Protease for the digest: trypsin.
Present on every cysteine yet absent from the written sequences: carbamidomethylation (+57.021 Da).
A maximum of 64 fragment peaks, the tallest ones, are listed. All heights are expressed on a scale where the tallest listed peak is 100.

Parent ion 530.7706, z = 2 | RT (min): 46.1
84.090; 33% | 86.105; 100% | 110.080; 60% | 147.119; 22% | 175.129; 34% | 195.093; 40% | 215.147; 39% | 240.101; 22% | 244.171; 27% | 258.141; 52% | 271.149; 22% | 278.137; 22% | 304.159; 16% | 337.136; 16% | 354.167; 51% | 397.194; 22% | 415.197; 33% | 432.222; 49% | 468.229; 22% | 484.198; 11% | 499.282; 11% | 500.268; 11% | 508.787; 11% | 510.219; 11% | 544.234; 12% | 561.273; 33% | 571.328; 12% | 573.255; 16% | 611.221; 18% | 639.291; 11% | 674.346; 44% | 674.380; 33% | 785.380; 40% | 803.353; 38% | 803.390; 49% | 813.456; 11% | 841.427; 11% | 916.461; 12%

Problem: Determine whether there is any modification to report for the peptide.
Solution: No, nothing to report.

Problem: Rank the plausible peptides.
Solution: SGIELEQER (very high)

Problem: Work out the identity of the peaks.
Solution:
y2 304.16
y3 432.22
y4 561.27
y5 674.35
y6 803.39
y7 916.46
b3 258.14
b5 500.27
y3-NH3 415.20
y4-NH3 544.23
y6-H2O 785.38

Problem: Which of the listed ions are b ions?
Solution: b3 and b5.

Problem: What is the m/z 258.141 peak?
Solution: The ion b3 gives the peak at m/z 258.141; it corresponds to the first 3 residues (SGI), charge 1+.

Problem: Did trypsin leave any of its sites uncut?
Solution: None present.